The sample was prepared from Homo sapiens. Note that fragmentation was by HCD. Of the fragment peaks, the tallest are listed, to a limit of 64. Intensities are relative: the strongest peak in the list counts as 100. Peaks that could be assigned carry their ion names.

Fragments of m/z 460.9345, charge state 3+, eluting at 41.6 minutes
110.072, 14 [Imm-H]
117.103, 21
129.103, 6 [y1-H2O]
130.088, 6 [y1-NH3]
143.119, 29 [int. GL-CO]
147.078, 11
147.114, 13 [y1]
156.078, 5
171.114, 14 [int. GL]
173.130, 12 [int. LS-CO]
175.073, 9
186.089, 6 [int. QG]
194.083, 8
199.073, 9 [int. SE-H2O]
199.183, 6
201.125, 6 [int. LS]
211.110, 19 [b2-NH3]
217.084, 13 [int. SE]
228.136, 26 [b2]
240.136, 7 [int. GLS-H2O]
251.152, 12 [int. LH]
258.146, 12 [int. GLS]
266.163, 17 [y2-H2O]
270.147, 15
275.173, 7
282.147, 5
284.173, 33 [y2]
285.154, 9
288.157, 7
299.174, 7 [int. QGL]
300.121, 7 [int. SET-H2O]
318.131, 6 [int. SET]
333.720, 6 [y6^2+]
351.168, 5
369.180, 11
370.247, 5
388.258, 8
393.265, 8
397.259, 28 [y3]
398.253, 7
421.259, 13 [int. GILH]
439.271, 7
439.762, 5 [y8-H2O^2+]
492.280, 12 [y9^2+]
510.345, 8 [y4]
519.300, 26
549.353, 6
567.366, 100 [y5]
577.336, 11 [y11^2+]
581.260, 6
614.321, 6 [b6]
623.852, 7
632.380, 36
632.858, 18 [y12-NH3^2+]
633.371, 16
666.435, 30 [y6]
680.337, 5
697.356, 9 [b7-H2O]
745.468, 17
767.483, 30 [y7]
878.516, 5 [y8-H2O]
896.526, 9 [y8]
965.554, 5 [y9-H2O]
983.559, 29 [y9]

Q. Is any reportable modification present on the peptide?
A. No, none.

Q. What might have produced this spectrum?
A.
1) VQGLSETVGILHK: almost certain

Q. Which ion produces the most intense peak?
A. The peak at m/z 567.366 comes from y5, that is, the last 5 residues (GILHK), charge 1+.

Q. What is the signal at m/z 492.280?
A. m/z 492.280 = y9^2+; the last 9 residues (SETVGILHK), charge 2+.

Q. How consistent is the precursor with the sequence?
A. Taking 460.9330 as the calculated m/z, the error equals +3.2 ppm.